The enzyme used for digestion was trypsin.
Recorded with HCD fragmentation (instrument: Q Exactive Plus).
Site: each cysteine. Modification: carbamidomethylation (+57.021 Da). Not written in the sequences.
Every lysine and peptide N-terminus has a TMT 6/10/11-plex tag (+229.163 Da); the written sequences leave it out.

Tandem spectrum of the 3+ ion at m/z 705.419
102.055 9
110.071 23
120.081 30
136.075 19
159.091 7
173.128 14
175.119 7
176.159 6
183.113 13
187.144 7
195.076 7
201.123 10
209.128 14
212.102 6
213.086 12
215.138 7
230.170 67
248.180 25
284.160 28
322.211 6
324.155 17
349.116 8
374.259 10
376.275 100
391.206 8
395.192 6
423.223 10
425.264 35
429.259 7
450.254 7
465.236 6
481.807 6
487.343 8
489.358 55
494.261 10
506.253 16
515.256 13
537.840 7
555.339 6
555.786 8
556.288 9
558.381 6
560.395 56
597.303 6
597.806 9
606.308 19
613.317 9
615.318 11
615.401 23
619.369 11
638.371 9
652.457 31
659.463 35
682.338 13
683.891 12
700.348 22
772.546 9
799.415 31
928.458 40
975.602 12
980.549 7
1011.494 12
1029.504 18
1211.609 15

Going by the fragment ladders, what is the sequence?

At charge 3+, a precursor m/z of 705.419 gives a neutral mass of 2113.235 Da.

y series read C-terminus first; origin at water plus a proton (19.018):
y1 376.275: +357.257 = K(+229.16)
y2 489.358: +113.083 = L/I
y3 560.395: +71.037 = A
y4 659.463: +99.068 = V
y5 772.546: +113.083 = L/I
Gap between the last y ion and the whole peptide (MH+): 1341.70 = a stretch of undetermined residues

The b series is read from the N-terminus and starts from a proton (1.007):
b2 450.254: +449.247 = possibly G + Y, after taking off the terminal +229.16 (order not shown)
b3 613.317: +163.063 = Y
b4 700.348: +87.031 = S
b5 799.415: +99.067 = V
b6 928.458: +129.043 = E
b7 1029.504: +101.046 = T

From b 1029.504, y 772.546 and the neutral mass: 313.20 = a stretch of undetermined residues

Sequence with mass gaps: [449.247]YSVET[313.20]LVALK. Any L could be I.

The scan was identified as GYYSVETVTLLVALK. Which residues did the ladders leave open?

- [TMT6plex]-GY: calculated 449.248, observed 449.247
- VTL: calculated 313.200, observed 313.20
Total: 2113.244 Da calculated, 2113.235 Da from the precursor.

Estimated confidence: confident
Identified fragments: 376.275: y1 | 230.170: whole tag | 560.395: y3 | 489.358: y2 | 928.458: b6 | 659.463: y4 | 799.415: b5 | 700.348: b4 | 136.075: imm. Y | 1029.504: b7 | 1211.609: b9-H2O | 173.128: internal-TV-CO | 682.338: b4-H2O | 183.113: internal-TV-H2O | 1011.494: b7-H2O | 201.123: internal-TV | 772.546: y5 | 613.317: b3 | 102.055: imm. E | 450.254: b2 | 215.138: internal-TL | 187.144: internal-TL-CO